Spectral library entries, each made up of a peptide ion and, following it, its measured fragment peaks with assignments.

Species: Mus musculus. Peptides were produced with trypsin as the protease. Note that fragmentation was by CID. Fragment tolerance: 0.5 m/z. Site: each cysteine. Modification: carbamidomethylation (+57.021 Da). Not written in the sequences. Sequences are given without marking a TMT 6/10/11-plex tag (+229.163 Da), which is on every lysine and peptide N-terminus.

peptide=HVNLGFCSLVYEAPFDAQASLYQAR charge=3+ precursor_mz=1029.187
374.1	4	y3+
518.5	7	?
537.1	18	y4+
538.3	7	y4+ iso1
620.2	9	?
621.0	11	?
629.1	5	b9++
629.9	8	?
650.1	5	y5+
651.1	3	?
679.1	42	b10++
684.0	36	y12++
719.7	16	y13++
737.2	16	y6+
738.2	9	y6+ iso1
760.6	23	b11++
808.1	12	y7+
809.2	9	?
825.3	100	b12++
860.4	84	b13++
861.3	90	?
866.0	9	?
936.2	5	y8+
937.4	4	?
982.5	5	b15++
983.5	32	?
1001.5	6	?
1003.4	4	?
1008.1	8	?
1009.4	3	?
1040.5	5	?
1075.6	9	b17++
1076.5	7	?
1122.3	4	y10+
1139.6	7	b18++
1140.4	22	?
1175.6	40	?
1210.5	4	?
1218.9	8	b20++
1219.5	10	?
1258.5	4	?
1266.5	15	b21-NH3++ or b21-H2O++
1267.4	8	?
1275.2	18	b21++
1275.9	16	?
1276.8	4	?
1356.7	16	b22++ or b10+
1357.7	42	?
1366.4	43	y12+
1367.5	56	?
1368.6	33	?
1421.3	19	?
1422.2	5	?
1437.5	9	y13+
1438.5	17	?
1439.4	9	?
1456.9	14	?
1567.5	4	?
1649.6	7	?
1719.6	3	b13+
1720.6	12	?
1721.6	8	?
1729.6	3	y15+
1730.5	6	?
How sure: confident